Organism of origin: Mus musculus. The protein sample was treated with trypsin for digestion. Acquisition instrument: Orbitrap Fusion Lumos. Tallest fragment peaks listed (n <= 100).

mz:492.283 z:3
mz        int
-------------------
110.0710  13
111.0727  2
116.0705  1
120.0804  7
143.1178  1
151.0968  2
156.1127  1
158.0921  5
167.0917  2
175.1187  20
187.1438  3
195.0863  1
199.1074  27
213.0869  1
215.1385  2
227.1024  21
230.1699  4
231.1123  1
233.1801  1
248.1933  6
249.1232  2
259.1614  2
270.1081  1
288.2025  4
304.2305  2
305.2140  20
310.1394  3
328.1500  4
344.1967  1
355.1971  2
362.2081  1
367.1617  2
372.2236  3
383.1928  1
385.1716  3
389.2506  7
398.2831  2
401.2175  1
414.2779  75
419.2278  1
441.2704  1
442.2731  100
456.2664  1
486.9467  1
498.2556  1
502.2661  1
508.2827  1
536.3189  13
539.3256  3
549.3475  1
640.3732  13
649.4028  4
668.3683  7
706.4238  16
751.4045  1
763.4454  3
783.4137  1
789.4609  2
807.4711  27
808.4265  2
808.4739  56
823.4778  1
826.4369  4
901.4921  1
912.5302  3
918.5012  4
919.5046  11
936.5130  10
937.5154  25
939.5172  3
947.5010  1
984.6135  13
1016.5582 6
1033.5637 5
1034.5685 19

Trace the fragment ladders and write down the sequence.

The precursor m/z of 492.283 at charge 3+ translates to a neutral mass of 1473.827 Da.

The y ladder begins at 19.018 (water plus a proton) and is read from the C-terminus:
y1 175.1187: +156.1009 = R
y2 288.2025: +113.0838 = L/I
y3 389.2506: +101.0481 = T
y4 536.3189: +147.0683 = F
y5 649.4028: +113.0839 = L/I
y6 706.4238: +57.0210 = G
y7 807.4711: +101.0473 = T
y8 936.5130: +129.0419 = E
y9 1033.5637: +97.0507 = P
Spacing between the final y ion and MH+: 441.27 = H with the terminal +304.21

b series (read from the N-terminus; start 1.007, a proton):
b1 442.2731: +441.2658 = H with the terminal +304.21
b2 539.3256: +97.0525 = P
b3 668.3683: +129.0427 = E
b5 826.4369: +158.0686 = tentatively A + S, or G + T, order unknown
b6 939.5172: +113.0803 = L/I

Record: peptide [TMTpro]-HPETGLFTLR, matched; mass 1473.826 Da, calculated. The steps do not tell L from I, so the letters chosen there are not shown by the ladders.

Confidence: 99%
Matched peaks:
175.1187: y1
288.2025: y2
389.2506: y3
536.3189: y4
649.4028: y5
706.4238: y6
807.4711: y7
936.5130: y8
1033.5637: y9
442.2731: b1
539.3256: b2
668.3683: b3
826.4369: b5
939.5172: b6
158.0921: y1-NH3
372.2236: y3-NH3
789.4609: y7-H2O
918.5012: y8-H2O
508.2827: y9-H2O++
751.4045: b4-H2O
808.4265: b5-H2O
414.2779: a1
640.3732: a3
187.1438: int. TL-CO
199.1074: int. PE-CO
215.1385: int. TL
227.1024: int. PE
231.1123: int. FT-H2O
249.1232: int. FT
310.1394: int. PET-H2O
328.1500: int. PET
344.1967: int. LFT-H2O
362.2081: int. LFT
385.1716: int. PETG
419.2278: int. TGLF
498.2556: int. PETGL
110.0710: imm H
120.0804: imm F
305.2140: cleaved tag
111.0727: imm H M+1